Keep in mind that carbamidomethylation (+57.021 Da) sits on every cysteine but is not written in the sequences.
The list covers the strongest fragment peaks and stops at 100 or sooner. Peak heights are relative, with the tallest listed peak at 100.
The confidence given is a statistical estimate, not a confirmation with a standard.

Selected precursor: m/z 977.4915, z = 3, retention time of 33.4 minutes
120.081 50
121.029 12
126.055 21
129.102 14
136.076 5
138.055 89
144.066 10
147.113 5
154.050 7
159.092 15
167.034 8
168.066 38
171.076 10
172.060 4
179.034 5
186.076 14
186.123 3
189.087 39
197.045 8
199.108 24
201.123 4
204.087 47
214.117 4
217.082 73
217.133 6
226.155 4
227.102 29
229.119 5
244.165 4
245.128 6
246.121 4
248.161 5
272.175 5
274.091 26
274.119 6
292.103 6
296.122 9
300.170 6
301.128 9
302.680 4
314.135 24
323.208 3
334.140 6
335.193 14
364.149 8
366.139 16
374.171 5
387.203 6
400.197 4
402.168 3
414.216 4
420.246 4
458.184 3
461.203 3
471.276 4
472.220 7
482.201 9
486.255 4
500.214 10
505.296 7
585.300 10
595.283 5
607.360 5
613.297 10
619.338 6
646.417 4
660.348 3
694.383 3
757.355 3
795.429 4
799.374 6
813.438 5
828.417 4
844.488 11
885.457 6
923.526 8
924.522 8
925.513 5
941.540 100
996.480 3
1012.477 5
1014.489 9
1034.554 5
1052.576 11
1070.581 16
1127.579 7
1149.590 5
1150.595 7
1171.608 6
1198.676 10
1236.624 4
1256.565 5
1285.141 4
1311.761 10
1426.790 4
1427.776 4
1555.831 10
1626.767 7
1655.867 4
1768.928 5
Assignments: 120.081 [Imm-F] | 129.102 [y1-H2O] | 147.113 [y1] | 159.092 [y3-H2O^2] | 189.087 [a2] | 217.082 [b2] | 248.161 [y2] | 296.122 [int(PES-H2O)] | 314.135 [int(PES)] | 323.208 [int(PPK)] | 335.193 [y3] | 364.149 [b3] | 374.171 [int(EFP)] | 387.203 [int(SWL)] | 400.197 [int(WNV)] | 414.216 [int(LWN)] | 458.184 [int(NVED)] | 461.203 [b4] | 471.276 [y9^2] | 486.255 [int(EDLK)] | 500.214 [int(PESW)] | 505.296 [y5] | 613.297 [int(PESWL)] | 619.338 [y6] | 799.374 [int(PESWLW)] | 844.488 [y8] | 923.526 [y9-H2O] | 924.522 [y9-NH3] | 941.540 [y9] | 1034.554 [y18^2] | 1052.576 [y10-H2O] | 1070.581 [y10] | 1198.676 [y11] | 1311.761 [y12] | 1426.790 [y13] | 1555.831 [y14] | 1768.928 [y16]
Interpretation: SEFPESWLWNVEDLKEPPKNGISTK
ID confidence: very strong, 99%
Not ruled out: none
Modifications: none; Elemental formula: C134H200N32O42; Monoisotopic mass: 2929.4498 Da; Share of listed intensity explained: 47%; Bonds covered: 17 of 24; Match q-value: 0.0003; From protein: Complement C3 (C3, P01024); Residues: 765-789; Measured neutral mass: 2929.453 Da; Residues the ladder does not order: S1-E2, E5-W7, L8-W9, N10-V11, P18-K19, G21-I22

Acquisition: This one is from Homo sapiens. Sample conditions: material: serum; clinical group: HLA-conferred type 1 diabetes risk; time: time of delivery. Proteolytic enzyme: trypsin. MS instrument: Q Exactive HF | fragmentation: HCD.